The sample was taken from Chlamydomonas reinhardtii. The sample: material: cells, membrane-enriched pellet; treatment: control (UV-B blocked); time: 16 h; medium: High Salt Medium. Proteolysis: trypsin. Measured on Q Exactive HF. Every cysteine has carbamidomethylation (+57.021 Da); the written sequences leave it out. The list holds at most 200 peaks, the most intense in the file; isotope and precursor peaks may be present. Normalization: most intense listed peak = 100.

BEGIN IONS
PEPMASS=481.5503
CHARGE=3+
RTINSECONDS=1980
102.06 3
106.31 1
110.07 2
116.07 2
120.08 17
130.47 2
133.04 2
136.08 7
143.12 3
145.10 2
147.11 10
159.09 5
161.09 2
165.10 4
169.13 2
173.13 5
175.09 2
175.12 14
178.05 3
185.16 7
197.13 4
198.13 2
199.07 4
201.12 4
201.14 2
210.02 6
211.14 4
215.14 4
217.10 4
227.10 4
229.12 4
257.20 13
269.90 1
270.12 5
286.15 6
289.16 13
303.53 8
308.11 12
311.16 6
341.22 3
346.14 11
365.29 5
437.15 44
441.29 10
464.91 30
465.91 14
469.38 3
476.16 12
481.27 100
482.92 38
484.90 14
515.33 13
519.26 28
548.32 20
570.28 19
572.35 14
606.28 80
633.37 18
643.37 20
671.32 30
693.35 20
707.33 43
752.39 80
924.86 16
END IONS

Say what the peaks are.
y1 = 175.12 | y2 = 289.16 | y4 = 519.26 | y5 = 606.28 | y6 = 707.33 | b2 = 308.11 | b3 = 437.15 | internal CEW = 476.16 | imm E = 102.06 | imm F = 120.08 | imm C(cam) = 133.04 | imm W = 159.09

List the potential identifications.
FCEWITSTENR (0.99)

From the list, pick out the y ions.
y1, y2, y4, y5 and y6.

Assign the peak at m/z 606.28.
m/z 606.28 is due to y5, that is, the last 5 residues (STENR), charge 1+.

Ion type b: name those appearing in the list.
b2 and b3.

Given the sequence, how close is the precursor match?
Computed m/z 481.5505, giving -0.4 ppm error.